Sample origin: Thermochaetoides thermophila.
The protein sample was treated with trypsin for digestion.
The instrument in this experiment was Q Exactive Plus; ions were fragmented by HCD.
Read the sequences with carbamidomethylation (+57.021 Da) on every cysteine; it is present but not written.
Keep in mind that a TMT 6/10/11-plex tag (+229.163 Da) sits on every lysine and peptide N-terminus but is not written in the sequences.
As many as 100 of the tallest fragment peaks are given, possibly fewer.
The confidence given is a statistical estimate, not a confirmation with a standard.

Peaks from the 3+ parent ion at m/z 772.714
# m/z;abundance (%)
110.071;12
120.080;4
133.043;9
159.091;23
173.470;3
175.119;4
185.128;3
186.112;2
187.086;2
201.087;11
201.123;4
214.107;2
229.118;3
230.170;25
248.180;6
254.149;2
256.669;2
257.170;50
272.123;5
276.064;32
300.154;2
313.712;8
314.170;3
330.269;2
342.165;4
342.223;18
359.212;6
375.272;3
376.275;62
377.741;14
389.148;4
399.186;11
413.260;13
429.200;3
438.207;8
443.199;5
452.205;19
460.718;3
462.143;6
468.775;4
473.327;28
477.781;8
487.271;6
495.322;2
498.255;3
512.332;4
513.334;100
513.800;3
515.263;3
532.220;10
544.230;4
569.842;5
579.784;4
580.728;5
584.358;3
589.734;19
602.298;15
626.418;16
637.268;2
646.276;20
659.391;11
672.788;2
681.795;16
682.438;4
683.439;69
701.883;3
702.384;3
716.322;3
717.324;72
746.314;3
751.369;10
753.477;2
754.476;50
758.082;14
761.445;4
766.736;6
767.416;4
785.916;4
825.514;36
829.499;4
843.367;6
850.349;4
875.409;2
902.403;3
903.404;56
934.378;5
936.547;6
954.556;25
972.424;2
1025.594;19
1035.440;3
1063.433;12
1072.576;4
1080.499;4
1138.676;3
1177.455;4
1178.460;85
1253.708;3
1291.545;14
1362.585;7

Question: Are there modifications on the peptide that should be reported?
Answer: No, none.

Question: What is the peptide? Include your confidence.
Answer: EQDDWCDLAEAAGIHK (confidence 99%)

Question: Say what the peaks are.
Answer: 513.33 (y2+), 1178.46 (b7+), 717.32 (b4+), 683.44 (y4+), 376.28 (y1+), 903.40 (b5+), 257.17 (y2++), 754.48 (y5+), 825.51 (y6+), 276.06 (int CD), 230.17 (tag ion), 954.56 (y7+), 159.09 (imm. W), 1025.59 (y8+), 342.22 (y4++), 626.42 (y3+), 602.30 (b3+), 1291.55 (b8+), 377.74 (y5++), 413.26 (y6++), 110.07 (imm. H), 1063.43 (b6+), 201.09 (int AE), 133.04 (imm. C(cam)), 477.78 (y7++), 313.71 (y3++), 1362.59 (b9+), 936.55 (y7-H2O+), 462.14 (int DWC), 359.21 (b1+), 487.27 (b2+), 272.12 (int AEA), 569.84 (y9++), 389.15 (int CDL), 201.12 (int DL-CO), 468.78 (y7-H2O++), 229.12 (int DL), 429.20 (int DLAE), 1138.68 (y9+), 1253.71 (y10+), 314.17 (int LAE), 1035.44 (a6+), 185.13 (int LA), 300.15 (int DLA), 875.41 (a5+), 495.32 (y2-H2O+)

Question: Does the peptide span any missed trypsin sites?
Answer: Missed sites: 0.

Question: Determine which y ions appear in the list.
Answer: y1, y2, y3, y4, y5, y6, y7, y8, y9 and y10.

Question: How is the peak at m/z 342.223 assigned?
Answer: At m/z 342.223 the ion is y4++, which denotes the last 4 residues (GIHK), charge 2+.